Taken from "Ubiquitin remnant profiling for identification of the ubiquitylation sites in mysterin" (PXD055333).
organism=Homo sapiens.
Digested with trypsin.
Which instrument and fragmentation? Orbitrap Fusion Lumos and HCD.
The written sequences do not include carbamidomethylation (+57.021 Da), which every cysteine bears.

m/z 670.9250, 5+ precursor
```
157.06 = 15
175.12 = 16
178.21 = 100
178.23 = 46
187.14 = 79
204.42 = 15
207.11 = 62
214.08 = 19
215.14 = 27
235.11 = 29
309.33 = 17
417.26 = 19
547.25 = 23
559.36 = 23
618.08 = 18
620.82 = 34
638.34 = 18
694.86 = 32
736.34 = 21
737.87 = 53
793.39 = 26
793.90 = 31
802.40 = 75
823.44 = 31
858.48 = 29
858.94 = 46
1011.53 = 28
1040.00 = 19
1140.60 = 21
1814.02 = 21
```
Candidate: AYAANSHQGQMLAQYIESFTQGSIEAHK(gg)R
Match confidence: 90%
Modifications: a diglycine remnant of ubiquitin on K28; Matched intensity: 43%; Cleavages seen: 10 of 28; Protein: Dipeptidyl peptidase 3 (DPP3, Q9NY33); Residues: 267-295; Order not fixed by the main ion series: A1-Y2, A3-L12, A13-Q14, S18-F19, T20-Q21, G22-H27
Fragment matches:
175.12 → y1
207.11 → a2
235.11 → b2
417.26 → y2
620.82 → y10 2+
736.34 → b14 2+
737.87 → y12 2+
793.39 → y13-H2O 2+
802.40 → y13 2+
858.94 → y14 2+
1011.53 → y8
1040.00 → y17 2+